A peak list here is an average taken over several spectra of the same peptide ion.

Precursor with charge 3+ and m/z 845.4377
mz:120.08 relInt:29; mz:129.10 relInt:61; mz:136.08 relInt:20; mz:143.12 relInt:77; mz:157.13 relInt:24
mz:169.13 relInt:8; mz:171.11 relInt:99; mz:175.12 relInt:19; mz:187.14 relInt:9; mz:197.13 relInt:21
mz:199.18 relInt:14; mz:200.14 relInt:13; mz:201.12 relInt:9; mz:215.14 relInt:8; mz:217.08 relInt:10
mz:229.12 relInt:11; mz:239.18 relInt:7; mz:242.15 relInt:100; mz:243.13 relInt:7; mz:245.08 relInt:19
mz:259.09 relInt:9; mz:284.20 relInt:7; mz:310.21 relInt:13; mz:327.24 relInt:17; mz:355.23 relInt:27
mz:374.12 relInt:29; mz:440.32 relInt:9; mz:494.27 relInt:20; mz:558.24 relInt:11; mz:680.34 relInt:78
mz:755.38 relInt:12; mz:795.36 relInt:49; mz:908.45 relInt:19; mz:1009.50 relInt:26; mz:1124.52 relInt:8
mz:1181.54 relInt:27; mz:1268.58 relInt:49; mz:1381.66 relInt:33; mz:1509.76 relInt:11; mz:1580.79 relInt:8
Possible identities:
  GLALLDEELAKLSGDTLDGETAFR [almost certain]
PTMs: none
Molecular formula: C110H180N28O40
Monoisotopic mass: 2533.2912 Da
Backbone bonds with an ion: 15 of 23
Source protein: Alanine--tRNA ligase (alaS, P00957)
Protein's organism: Escherichia coli
Order not fixed by the main ion series: G1-L2, L5-L9, G19-E20, T21-F23
Fragment assignments:
242.15 b3
171.11 b2
680.34 y6
143.12 a2
795.36 y7
1268.58 y12
1381.66 y13
120.08 immonium F
374.12 int DEE
355.23 b4
1181.54 y11
1009.50 y9
197.13 int TL-H2O
494.27 y4
175.12 y1
245.08 int DE
908.45 y8
327.24 a4
200.14 int AK
755.38 y14^2
229.12 int LD
1509.76 y14
217.08 int DT
259.09 int EE
201.12 int LS
187.14 int TL-CO
215.14 int TL
1124.52 y10
1580.79 y15
243.13 int EL

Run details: Organism(s): Escherichia coli. Fragmentation = HCD.